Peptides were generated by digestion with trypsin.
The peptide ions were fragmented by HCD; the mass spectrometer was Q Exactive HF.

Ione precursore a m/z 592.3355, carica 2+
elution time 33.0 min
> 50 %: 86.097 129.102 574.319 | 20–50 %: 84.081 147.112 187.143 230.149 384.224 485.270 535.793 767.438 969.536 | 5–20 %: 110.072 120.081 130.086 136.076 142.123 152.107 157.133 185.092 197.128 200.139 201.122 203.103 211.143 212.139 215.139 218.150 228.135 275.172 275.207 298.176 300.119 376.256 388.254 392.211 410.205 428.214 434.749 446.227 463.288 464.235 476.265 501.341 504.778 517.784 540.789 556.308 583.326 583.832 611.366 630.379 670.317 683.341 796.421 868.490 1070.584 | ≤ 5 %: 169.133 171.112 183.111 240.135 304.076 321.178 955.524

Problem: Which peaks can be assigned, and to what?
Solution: y1 +K 147.112; y2 +A 218.150; y3 +G 275.172; y4 +L 388.254; y5 +L 501.341; y6 +E 630.379; y7 +H 767.438; y7^2+ 384.224; y8 +T 868.490; y8^2+ 434.749; y9 +T 969.536; y9^2+ 485.270; y10 +T 1070.584; y10^2+ 535.793; b2 +LT 215.139; b6 683.341; b7 +L 796.421; y1-18 129.102; y1-17 130.086; y2-18 200.139; y2-17 201.122; y9-18^2+ 476.265; b2-18 197.128; b3-18 298.176; a2 187.143; precursor-18^2+ 583.326; precursor-17^2+ 583.832; LG internal 171.112; TT-18 internal 185.092; TT internal 203.103; K-17 immonium 84.081; L/I immonium 86.097; H immonium 110.072

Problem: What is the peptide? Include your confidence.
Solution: LTTTHELLGAK
Confidence in the match: 0.99
Other contenders: n/a

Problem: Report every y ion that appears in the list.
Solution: y1, y2, y3, y4, y5, y6, y7, y8, y9 and y10.

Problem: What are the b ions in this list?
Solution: b2, b6 and b7.

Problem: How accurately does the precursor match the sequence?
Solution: Computed m/z 592.3377, giving -3.7 ppm error.

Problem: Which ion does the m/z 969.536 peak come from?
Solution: The peak at m/z 969.536 is the ion y9, which here means the last 9 residues (TTHELLGAK), charge 1+.